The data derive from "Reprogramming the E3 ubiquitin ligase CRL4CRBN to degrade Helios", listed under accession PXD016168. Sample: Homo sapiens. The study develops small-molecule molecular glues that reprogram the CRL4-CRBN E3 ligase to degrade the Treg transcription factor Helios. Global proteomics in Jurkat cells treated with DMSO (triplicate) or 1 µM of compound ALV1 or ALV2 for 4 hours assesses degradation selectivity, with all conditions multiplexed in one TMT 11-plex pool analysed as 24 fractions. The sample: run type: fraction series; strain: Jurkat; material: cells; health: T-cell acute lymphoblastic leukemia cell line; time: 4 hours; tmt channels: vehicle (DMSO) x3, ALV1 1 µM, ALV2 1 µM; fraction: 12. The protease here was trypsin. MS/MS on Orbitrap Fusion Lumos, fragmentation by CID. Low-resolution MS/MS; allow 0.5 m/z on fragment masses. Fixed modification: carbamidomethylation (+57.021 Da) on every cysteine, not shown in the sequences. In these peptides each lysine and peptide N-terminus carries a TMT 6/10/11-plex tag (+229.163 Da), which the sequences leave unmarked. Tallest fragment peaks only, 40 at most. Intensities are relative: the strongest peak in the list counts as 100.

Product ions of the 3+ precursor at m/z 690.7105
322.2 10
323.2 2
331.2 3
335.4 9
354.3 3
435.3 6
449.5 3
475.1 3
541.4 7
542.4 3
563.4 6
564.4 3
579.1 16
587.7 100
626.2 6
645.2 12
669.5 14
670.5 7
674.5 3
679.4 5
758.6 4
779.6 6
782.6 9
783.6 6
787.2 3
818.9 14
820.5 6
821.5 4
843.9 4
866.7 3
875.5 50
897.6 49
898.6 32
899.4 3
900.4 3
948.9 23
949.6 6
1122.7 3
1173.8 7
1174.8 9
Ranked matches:
  TPLQLDPQQEQQLFR [near certain, 99%]
Modifications: only the fixed ones
Chemical formula: C89[13C]4H149N24[15N]O28
Calculated mass: 2069.1108 Da
Error: -0.6 ppm
Cleavages seen: 11 of 14
Species: Homo sapiens
Observed mass: 2069.110 Da
Marked peaks: 322.2: y2, 435.3: y3, 563.4: y4, 820.5: y6, 475.1: y7^2+, 1173.8: y9, 587.7: y9^2+, 645.2: y10^2+, 331.2: b1, 541.4: b3, 669.5: b4, 335.4: b4^2+, 782.6: b5, 897.6: b6, 1122.7: b8, 818.9: b12^2+, 948.9: b14^2+, 579.1: y9-17^2+, 542.4: b3 iso1, 564.4: y4 iso1, 670.5: b4 iso1, 898.6: b6 iso1